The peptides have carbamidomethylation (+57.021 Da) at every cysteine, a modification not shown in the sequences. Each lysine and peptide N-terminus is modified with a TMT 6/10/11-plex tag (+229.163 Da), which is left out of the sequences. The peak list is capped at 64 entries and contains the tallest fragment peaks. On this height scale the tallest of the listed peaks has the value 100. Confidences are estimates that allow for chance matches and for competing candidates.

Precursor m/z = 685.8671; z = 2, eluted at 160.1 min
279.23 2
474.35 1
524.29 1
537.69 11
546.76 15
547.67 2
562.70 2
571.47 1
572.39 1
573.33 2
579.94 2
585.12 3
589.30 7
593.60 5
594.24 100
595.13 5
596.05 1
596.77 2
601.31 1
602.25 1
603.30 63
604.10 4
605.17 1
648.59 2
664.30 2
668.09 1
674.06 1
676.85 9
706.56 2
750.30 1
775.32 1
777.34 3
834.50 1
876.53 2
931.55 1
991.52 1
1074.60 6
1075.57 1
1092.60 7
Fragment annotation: 279.23 is y2 | 573.33 is b3 | 594.24 is y5 | 595.13 is y5 iso1 | 676.85 is p-H2O(2+) | 777.34 is b5 | 876.53 is b6 | 991.52 is b7 | 1074.60 is b8-H2O | 1075.57 is b8-H2O iso1 | 1092.60 is b8
Leading candidate: MLVGM[+15.9949]VDTIF
Probability correct: 0.80
Also possible: M[+15.9949]LVGMVDTIF (0.20)
The peaks do not settle the modification site.
Protein match: rRNA 2'-O-methyltransferase fibrillarin (PAPYR_3237, A0ABQ8UQ75) | Position in protein: 215-224 | Measured neutral mass: 1369.720 Da

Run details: Species of origin: Paratrimastix pyriformis. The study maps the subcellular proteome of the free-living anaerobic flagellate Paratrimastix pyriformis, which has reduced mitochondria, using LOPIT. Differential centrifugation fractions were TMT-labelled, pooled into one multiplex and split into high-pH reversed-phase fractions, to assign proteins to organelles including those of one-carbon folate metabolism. Digestion enzyme: trypsin. Acquisition details: instrument Orbitrap Fusion, fragmentation CID. Fragment masses are of low resolution, good to about 0.5 m/z.